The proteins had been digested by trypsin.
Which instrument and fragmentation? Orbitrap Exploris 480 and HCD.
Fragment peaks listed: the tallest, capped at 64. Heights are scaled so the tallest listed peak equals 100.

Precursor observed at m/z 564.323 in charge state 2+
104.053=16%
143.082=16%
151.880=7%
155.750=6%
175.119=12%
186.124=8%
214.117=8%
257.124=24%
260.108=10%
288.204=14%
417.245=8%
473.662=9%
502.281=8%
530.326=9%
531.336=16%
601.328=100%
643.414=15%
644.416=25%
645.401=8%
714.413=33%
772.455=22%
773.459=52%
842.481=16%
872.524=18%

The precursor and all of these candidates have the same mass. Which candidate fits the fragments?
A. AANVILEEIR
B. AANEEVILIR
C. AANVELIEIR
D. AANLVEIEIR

AANVELIEIR, option C. Matched b and y ion counts: 6 for A, 4 for B, 8 for C and 6 for D.

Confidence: very high, 99%
Marked peaks:
143.082  b(2)+
175.119  y(1)+
257.124  b(3)+
288.204  y(2)+
417.245  y(3)+
530.326  y(4)+
643.414  y(5)+
772.455  y(6)+